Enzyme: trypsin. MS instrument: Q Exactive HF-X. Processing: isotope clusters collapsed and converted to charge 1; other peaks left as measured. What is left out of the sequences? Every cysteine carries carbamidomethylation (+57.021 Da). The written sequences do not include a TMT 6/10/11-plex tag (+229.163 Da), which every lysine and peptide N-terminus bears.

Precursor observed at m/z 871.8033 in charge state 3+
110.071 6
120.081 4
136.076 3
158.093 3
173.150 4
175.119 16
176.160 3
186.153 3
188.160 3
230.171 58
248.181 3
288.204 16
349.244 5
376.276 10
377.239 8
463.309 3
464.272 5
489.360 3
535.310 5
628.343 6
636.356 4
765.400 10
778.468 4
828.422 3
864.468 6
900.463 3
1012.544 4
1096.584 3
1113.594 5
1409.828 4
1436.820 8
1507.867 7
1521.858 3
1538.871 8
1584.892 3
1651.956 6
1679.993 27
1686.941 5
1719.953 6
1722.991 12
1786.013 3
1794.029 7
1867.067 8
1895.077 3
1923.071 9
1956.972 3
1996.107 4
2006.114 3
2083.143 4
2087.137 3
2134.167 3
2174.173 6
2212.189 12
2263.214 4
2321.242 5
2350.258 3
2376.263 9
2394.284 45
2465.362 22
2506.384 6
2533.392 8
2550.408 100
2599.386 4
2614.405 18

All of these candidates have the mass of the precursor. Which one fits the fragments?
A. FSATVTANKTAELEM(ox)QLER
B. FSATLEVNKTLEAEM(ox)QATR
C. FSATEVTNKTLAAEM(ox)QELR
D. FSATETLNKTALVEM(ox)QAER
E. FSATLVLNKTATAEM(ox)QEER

C fits best. Matching the b and y ions to the spectrum gives 5 for A, 5 for B, 9 for C, 6 for D and 5 for E.

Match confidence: 99%
Matched peaks: y1 (175.119); y2 (288.204); b1 (377.239); b2 (464.272); b3 (535.310); b4 (636.356); b5 (765.400); b6 (864.468); b9 (1436.820); y1-17 (158.093); y5-64 (628.343); y7-64 (828.422); y9-64 (1012.544); y10-64 (1113.594); y12-64 (1584.892); a1 (349.244); Imm-F (120.081); cleaved tag (230.171)